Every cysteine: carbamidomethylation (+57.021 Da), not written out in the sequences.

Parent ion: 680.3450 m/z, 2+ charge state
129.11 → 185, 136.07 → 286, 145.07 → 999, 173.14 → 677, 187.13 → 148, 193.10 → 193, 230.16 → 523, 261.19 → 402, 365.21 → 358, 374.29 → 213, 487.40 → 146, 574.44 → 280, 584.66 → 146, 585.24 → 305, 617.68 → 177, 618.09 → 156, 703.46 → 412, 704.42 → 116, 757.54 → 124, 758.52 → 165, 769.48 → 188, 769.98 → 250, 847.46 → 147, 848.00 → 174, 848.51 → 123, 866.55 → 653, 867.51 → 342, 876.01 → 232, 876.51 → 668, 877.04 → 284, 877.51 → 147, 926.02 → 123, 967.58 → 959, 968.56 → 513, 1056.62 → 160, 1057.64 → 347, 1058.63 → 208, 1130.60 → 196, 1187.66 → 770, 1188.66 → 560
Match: TAGYTYESLINK, 99%
Molecular formula: C61H94N14O21
Calculated monoisotopic mass: 1358.6718 Da
Explained intensity: 66%
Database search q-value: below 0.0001
Observed mass: 1358.675 Da
Peak identities:
y2: 261.19
y3: 374.29
y4: 487.40
y5: 574.44
y6: 703.46
y7: 866.55
y8: 967.58
y9: 1130.60
y10: 1187.66
b2: 173.14
b3: 230.16
y1-H2O: 129.11
a2: 145.07
a4: 365.21
immonium Y: 136.07
y6 isotope: 704.42
y7 isotope: 867.51
y8 isotope: 968.56
y10 isotope: 1188.66

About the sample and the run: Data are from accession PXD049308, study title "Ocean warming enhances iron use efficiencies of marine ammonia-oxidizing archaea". Source species: Nitrosopumilus maritimus SCM1. Conditions of this sample: strain: SCM1; material: whole cells; medium: trace metal clean medium with 1 mM ammonia. The proteins had been digested by trypsin. The peptides were measured on Orbitrap Fusion. The fragment scans are low resolution (about ±0.5 m/z).